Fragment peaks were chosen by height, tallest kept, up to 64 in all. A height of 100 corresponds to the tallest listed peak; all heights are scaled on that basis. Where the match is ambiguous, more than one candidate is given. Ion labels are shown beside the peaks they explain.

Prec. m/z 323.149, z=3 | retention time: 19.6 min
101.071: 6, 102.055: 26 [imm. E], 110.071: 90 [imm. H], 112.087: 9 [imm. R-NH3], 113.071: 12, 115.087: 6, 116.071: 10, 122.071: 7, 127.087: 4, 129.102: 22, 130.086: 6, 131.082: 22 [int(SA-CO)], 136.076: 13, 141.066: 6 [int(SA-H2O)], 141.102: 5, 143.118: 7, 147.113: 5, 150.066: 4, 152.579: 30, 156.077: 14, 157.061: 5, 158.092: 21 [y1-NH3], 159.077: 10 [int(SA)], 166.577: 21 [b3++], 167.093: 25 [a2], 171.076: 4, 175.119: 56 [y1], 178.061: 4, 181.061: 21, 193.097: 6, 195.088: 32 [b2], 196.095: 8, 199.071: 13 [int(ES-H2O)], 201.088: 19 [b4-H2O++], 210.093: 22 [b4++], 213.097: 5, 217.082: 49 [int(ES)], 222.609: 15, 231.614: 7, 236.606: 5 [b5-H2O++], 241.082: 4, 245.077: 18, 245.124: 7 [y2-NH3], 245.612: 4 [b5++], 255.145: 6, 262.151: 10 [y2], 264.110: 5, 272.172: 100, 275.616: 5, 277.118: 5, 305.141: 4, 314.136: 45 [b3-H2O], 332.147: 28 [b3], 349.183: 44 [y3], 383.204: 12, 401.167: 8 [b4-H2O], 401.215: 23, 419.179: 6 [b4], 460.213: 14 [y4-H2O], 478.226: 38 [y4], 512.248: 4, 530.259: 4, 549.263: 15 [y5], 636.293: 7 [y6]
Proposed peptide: HGHSAESSR - 0.99
PTMs: none
Calculated monoisotopic mass: 966.4268 Da
Share of listed intensity explained: 61%
Bonds covered: 7 of 8
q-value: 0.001
From protein: Filaggrin (FLG, P20930)
Protein's organism: Homo sapiens
Observed mass: 966.425 Da

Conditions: Sample origin: Homo sapiens. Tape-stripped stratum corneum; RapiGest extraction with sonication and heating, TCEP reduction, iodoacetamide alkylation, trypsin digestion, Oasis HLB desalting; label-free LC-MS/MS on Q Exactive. Experimental condition: material: skin stratum corneum (tape strip); clinical group: actinic keratosis lesion. The proteins underwent trypsin digestion. MS2 spectra: HCD, acquired on Q Exactive.